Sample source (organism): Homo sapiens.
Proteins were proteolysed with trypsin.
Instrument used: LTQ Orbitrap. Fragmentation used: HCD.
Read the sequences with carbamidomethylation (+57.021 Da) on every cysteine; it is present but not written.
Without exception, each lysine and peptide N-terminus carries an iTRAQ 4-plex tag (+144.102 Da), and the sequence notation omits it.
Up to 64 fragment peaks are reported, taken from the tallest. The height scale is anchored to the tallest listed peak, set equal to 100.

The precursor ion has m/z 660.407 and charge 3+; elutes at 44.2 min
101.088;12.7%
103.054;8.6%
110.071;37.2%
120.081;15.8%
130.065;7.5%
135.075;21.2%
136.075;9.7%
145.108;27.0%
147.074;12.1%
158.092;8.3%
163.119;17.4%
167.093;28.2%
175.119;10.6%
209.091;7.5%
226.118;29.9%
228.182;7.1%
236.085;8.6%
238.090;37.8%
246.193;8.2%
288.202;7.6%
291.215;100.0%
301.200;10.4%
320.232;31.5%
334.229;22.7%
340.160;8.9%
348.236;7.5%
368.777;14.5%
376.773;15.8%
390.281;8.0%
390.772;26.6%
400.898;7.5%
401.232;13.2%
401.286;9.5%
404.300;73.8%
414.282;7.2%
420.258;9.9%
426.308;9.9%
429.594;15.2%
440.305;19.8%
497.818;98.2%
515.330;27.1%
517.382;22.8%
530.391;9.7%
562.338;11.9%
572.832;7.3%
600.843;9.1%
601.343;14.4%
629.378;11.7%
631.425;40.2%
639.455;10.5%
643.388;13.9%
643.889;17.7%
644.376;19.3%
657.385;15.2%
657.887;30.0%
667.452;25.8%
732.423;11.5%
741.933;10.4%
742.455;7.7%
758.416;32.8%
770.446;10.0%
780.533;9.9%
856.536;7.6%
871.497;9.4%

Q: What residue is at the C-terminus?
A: K = lysine.

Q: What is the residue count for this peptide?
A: 13 residues in total.

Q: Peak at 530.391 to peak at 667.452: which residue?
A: gap=137.061; residue=histidine (H); residue mass=137.059

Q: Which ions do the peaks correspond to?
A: 291.215 y1, 404.300 y2, 517.382 y3, 631.425 y4, 856.536 y6, 530.391 b2, 667.452 b3, 334.229 b3++, 780.533 b4, 390.772 b4++, 440.305 b5++, 497.818 b6++, 562.338 b7++, 742.455 y5-NH3, 420.258 y6-NH3++, 639.455 a3, 226.118 internal PQ, 340.160 internal PQN, 110.071 H immonium, 145.108 cleaved tag

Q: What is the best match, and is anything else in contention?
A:
1. LKHLVDEPQNLIK | 0.99